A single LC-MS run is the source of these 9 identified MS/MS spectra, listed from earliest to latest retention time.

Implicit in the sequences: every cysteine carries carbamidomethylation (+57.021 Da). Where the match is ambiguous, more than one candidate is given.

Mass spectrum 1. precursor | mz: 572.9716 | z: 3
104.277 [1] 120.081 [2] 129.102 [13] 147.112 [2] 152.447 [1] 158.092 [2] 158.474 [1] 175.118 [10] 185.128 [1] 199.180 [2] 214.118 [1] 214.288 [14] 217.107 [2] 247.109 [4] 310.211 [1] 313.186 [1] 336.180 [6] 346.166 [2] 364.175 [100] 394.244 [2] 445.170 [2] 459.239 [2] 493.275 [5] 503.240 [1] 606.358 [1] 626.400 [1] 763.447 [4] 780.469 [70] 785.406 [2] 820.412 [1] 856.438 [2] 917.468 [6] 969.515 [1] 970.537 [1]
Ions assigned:
129.102: y(1)-H2O
147.112: y(1)
158.092: b(2)++
459.239: y(8)++
820.412: y(7)
917.468: y(8)
Candidate sequences: {"KWEEVKPSLENMVK": "fairly confident, 90%"}
Modifications: none
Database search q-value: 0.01

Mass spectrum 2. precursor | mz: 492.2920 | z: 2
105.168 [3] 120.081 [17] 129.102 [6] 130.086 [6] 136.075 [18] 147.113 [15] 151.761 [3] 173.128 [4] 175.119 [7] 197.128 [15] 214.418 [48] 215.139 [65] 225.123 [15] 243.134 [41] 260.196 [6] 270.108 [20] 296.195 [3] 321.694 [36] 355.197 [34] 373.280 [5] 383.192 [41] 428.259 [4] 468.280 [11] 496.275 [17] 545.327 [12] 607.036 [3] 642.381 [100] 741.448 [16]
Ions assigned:
129.102: y(1)-H2O
130.086: y(1)-NH3
147.113: y(1)
197.128: internal VP
215.139: a(2)
225.123: b(2)-H2O
243.134: b(2)
260.196: y(2)
270.108: internal PGD
321.694: y(6)++
373.280: y(3)
383.192: internal PGDI
468.280: a(5)
496.275: b(5)
545.327: y(5)
642.381: y(6)
741.448: y(7)
Candidate sequences: {"ELVPGDIIK": "confident, 99%"}
Modifications: none
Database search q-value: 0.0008

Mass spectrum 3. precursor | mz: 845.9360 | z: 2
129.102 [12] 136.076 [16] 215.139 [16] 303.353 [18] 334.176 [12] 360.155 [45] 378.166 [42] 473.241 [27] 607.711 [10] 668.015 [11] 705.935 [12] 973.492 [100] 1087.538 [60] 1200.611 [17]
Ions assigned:
129.102: y(1)-H2O
215.139: internal TL
360.155: b(3)-H2O
378.166: b(3)
473.241: b(4)-H2O
973.492: b(9)
1087.538: y(12)
1200.611: y(13)
Candidate sequences: {"EFTLINPGTEGGGAVTK": "fairly confident, 90%"}
Modifications: none
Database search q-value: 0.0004

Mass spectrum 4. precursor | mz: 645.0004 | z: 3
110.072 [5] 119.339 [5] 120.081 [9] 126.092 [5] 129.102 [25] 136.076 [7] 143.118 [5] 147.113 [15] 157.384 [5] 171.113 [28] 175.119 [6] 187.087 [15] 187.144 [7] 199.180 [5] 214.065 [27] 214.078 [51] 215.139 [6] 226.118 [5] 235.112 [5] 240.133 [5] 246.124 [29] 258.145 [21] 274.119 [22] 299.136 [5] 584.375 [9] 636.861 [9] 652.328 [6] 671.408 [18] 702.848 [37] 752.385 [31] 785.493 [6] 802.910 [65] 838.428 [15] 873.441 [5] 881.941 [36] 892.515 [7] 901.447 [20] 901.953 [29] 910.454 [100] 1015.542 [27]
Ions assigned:
143.118: a(2)
171.113: b(2)
175.119: y(1)
187.144: internal TL-CO
215.139: internal TL
240.133: b(3)-H2O
258.145: b(3)
652.328: y(10)++
702.848: y(11)++
752.385: y(12)++
802.910: y(13)++
838.428: y(14)++
881.941: y(15)++
901.447: y(16)-H2O++
901.953: y(16)-H2O++ isotope
910.454: y(16)++
Candidate sequences: {"IGSATVTLEEIEETERR": "confident, 99%"}
Modifications: none
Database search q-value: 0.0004

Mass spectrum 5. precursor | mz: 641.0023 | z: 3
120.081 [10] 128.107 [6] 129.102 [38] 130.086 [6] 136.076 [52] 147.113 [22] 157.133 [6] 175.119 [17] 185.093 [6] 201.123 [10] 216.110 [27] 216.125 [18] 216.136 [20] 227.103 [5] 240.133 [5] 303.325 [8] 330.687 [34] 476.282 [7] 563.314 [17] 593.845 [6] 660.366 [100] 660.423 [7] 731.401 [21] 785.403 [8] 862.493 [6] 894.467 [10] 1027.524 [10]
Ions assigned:
136.076: immonium Y
175.119: y(1)
185.093: internal PS
201.123: internal IS
330.687: y(6)++
476.282: y(4)
563.314: y(5)
660.366: y(6)
731.401: y(7)
785.403: b(7)
894.467: y(8)
1027.524: b(9)
Candidate sequences: {"IKDLADELEYAPSTISR": "fairly confident, 90%"}
Modifications: none
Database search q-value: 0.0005

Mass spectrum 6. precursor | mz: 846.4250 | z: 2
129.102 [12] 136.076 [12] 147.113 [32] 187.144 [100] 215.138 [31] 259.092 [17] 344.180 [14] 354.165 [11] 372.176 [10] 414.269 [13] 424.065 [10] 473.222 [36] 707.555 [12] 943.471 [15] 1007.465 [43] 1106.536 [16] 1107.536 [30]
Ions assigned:
129.102: y(1)-H2O
147.113: y(1)
187.144: a(2)
215.138: b(2)
259.092: internal EE
344.180: b(3)
354.165: internal IEE-H2O
372.176: internal IEE
473.222: b(4)
943.471: y(8)-CH4SO
1007.465: y(8)
1106.536: y(9)
Candidate sequences: {"TIEEIVDEM[Oxidation]EQVIK": "fairly confident, 90%"}
Modifications: oxidation on M9
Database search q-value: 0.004

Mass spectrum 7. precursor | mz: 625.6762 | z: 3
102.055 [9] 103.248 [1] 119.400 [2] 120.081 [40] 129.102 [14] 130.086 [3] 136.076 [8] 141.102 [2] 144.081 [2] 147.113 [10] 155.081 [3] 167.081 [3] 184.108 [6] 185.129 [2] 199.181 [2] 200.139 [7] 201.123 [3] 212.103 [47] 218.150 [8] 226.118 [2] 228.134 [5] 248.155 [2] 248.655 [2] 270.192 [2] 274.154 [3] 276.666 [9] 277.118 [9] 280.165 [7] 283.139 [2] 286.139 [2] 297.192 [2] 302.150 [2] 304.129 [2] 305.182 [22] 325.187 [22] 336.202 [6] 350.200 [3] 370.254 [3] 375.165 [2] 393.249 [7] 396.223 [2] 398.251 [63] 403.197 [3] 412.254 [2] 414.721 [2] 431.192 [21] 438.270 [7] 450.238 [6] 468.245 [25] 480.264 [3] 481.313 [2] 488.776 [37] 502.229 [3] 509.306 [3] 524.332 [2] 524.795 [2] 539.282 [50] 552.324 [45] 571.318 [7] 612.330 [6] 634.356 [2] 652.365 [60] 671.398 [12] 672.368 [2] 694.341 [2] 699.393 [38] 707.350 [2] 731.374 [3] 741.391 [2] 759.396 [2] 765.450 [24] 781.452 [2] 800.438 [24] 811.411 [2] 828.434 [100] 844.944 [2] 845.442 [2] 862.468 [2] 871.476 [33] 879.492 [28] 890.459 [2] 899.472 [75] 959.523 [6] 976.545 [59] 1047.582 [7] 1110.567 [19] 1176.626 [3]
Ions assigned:
102.055: immonium E
120.081: immonium F
129.102: y(1)-H2O
130.086: y(1)-NH3
136.076: immonium Y
147.113: y(1)
155.081: internal PG
184.108: internal PN-CO
185.129: internal LA
200.139: y(2)-H2O
201.123: y(2)-NH3
212.103: internal PN
218.150: y(2)
226.118: internal QP
228.134: internal NI
248.155: b(4)++
270.192: b(2)
276.666: b(5)++
277.118: internal FE
283.139: internal QPG
302.150: internal PGF
305.182: y(3)
325.187: internal PNI
350.200: b(6)++
370.254: a(3)
396.223: internal LQPG
398.251: b(3)
412.254: internal NILA
414.721: b(7)++
431.192: internal PGFE
438.270: internal PNIL
450.238: b(8)++
468.245: y(4)
480.264: y(9)-NH3++
488.776: y(9)++
502.229: internal PGFEA
509.306: internal PNILA
524.332: a(5)
539.282: y(5)
552.324: b(5)
612.330: b(11)++
634.356: y(6)-H2O
652.365: y(6)
671.398: a(6)
672.368: internal PNILAY
699.393: b(6)
765.450: y(7)
800.438: a(7)
811.411: b(7)-NH3
828.434: b(7)
862.468: y(8)-NH3
871.476: a(8)
879.492: y(8)
899.472: b(8)
959.523: y(9)-NH3
976.545: y(9)
1047.582: y(10)
1110.567: b(10)
1176.626: y(11)
Candidate sequences: {"RLQPGFEAPNILAYSAK": "confident, 99%"}
Modifications: none
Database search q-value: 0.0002

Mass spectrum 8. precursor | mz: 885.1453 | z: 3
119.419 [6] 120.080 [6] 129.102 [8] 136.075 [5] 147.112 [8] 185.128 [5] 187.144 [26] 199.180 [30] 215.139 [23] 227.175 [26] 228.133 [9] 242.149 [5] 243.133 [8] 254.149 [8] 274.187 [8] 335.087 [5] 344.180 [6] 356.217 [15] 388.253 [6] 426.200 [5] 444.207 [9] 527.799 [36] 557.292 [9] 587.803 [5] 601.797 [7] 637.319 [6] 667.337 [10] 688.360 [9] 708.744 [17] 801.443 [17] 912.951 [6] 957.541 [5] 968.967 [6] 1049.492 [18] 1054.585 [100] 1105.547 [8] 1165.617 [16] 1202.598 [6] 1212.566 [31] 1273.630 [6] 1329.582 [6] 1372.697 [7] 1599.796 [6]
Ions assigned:
129.102: y(1)-H2O
147.112: y(1)
199.180: a(2)
215.139: internal LE-CO
227.175: b(2)
228.133: internal VQ
242.149: internal LQ
243.133: internal LE
254.149: internal PGV
356.217: b(3)
388.253: y(3)
527.799: y(10)++
557.292: y(5)-NH3
601.797: b(10)++
637.319: b(11)++
688.360: y(6)
801.443: y(7)
957.541: y(9)
1054.585: y(10)
1165.617: y(11)-NH3
1202.598: b(10)
1273.630: b(11)
1372.697: b(12)
Candidate sequences: {"ILEIDEKDM[Oxidation]VAVVQPGVINADLQK": "fairly confident, 90%"}
Modifications: oxidation on M9
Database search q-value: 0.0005

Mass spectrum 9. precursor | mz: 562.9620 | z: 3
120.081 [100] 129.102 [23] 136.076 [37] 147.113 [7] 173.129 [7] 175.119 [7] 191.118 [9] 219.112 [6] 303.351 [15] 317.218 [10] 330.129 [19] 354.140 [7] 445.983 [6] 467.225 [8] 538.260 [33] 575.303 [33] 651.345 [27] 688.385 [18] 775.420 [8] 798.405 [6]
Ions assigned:
120.081: immonium F
129.102: y(1)-H2O
147.113: y(1)
317.218: y(3)
330.129: internal EEA
354.140: b(3)
467.225: b(4)
538.260: b(5)
575.303: y(5)
651.345: b(6)
688.385: y(6)
775.420: y(7)
Candidate sequences: {"DTHLALFNSIEEAVK": "confident, 99%"}
Modifications: none
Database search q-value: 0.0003

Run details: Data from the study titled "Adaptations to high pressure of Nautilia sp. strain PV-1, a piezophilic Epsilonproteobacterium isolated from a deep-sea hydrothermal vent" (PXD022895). The sample was taken from Nautilia sp. PV-1. Recorded for this sample: strain: PV-1; material: cells; genome: NZ_CP026530. Protein cleavage by trypsin. The mass spectrometer was Q Exactive HF.